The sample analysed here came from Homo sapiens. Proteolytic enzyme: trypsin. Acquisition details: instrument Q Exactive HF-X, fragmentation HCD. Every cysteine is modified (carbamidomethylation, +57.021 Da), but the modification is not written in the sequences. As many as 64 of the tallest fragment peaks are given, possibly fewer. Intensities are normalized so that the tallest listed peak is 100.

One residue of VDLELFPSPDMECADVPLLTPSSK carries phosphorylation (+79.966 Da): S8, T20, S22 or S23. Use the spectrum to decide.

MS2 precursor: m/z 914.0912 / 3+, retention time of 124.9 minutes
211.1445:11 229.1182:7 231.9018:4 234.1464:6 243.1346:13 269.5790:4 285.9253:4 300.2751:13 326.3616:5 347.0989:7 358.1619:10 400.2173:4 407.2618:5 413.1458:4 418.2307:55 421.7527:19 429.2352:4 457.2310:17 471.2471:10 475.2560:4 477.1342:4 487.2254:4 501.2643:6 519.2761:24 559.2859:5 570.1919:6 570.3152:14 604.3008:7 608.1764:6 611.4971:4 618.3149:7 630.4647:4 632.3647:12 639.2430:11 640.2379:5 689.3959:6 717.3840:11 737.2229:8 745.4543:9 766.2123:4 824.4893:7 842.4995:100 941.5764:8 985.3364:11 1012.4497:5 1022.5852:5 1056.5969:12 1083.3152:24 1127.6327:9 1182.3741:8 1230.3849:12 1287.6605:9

The modification resides on S8; written in full, VDLELFPS(ph)PDMECADVPLLTPSSK. The fragment evidence, y8++ at 421.7527, y5+ at 519.2761 and y8+ at 842.4995, agrees with S8 but not with T20. The observation of y4+ at 418.2307, y5+ at 519.2761 and y8+ at 842.4995 is consistent with S8 and inconsistent with S22. For y4+ at 418.2307, y5+ at 519.2761 and y8+ at 842.4995, S8 gives a match and placement on S23 gives none.

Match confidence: near certain, 99%
Interpreted peaks: internal PL = 211.1445, internal DL = 229.1182, y2+ = 234.1464, internal LE = 243.1346, internal DLE = 358.1619, y4-H2O+ = 400.2173, y4+ = 418.2307, y8++ = 421.7527, a4+ = 429.2352, b4+ = 457.2310, internal DLEL = 471.2471, y5-H2O+ = 501.2643, y5+ = 519.2761, b5+ = 570.3152, internal PS(ph)PDM = 608.1764, y6+ = 632.3647, b6+ = 717.3840, internal PS(ph)PDME = 737.2229, y7+ = 745.4543, y8-H2O+ = 824.4893, y8+ = 842.4995, y9+ = 941.5764, y18++ = 1012.4497, y10+ = 1056.5969, y11+ = 1127.6327, y12+ = 1287.6605